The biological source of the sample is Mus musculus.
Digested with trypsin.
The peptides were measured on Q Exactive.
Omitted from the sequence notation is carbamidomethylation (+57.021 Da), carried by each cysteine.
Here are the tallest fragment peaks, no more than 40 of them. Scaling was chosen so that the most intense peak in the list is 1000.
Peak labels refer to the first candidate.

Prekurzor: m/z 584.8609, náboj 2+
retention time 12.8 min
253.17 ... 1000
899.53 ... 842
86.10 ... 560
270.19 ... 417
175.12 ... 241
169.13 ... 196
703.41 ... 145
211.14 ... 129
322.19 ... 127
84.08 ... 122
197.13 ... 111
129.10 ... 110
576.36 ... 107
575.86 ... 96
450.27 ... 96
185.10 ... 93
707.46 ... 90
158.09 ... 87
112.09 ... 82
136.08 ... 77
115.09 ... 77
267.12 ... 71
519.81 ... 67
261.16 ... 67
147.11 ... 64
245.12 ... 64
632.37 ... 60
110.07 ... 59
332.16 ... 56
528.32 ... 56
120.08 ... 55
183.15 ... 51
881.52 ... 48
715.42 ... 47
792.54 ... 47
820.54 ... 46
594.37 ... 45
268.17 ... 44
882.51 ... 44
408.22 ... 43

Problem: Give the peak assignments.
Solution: 175.12 y1 | 632.37 y6 | 703.41 y7 | 899.53 y9 | 450.27 y9++ | 528.32 y10++ | 270.19 b2 | 594.37 b6 | 707.46 b7 | 820.54 b8 | 158.09 y1-NH3 | 245.12 y2-NH3 | 332.16 y3-NH3 | 881.52 y9-H2O | 882.51 y9-NH3 | 519.81 y10-NH3++ | 253.17 b2-NH3 | 792.54 a8 | 575.86 p-H2O++ | 169.13 internal PV-CO | 197.13 internal PV | 268.17 internal PVA | 86.10 imm L/I | 112.09 imm R-NH3 | 576.36 p-H2O++ iso1

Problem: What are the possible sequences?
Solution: LRPVAGLLSSR (very strong)